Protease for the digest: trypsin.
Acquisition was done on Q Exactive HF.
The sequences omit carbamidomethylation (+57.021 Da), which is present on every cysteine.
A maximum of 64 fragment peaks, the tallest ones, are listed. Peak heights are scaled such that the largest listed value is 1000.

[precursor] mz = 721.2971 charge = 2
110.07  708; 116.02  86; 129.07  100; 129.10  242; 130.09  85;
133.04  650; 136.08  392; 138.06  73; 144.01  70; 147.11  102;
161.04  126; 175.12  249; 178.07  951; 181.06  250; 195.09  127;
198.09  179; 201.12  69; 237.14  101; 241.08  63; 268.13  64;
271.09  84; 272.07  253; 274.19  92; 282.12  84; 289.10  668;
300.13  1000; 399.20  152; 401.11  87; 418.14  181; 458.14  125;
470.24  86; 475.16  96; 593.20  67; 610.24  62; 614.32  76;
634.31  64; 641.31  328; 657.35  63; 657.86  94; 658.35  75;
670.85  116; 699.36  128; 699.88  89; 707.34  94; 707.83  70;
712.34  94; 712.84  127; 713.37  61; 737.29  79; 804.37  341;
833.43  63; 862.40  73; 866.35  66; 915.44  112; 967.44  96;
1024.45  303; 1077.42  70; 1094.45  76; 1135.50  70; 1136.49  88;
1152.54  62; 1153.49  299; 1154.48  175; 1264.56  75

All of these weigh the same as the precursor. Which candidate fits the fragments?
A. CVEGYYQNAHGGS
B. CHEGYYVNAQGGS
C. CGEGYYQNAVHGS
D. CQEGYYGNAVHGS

D
Matched b and y ions: 0 for A, 1 for B, 4 for C and 10 for D.

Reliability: 99%
Peak annotations:
110.07 immonium H
133.04 a1
136.08 immonium Y
195.09 internal HG
237.14 internal VH
271.09 b2-18
272.07 b2-17
282.12 y3-18
289.10 b2
300.13 y3
399.20 y4
401.11 b3-17
418.14 b3
458.14 b4-17
470.24 y5
475.16 b4
641.31 y7
804.37 y8
1024.45 y10
1135.50 y11-18
1153.49 y11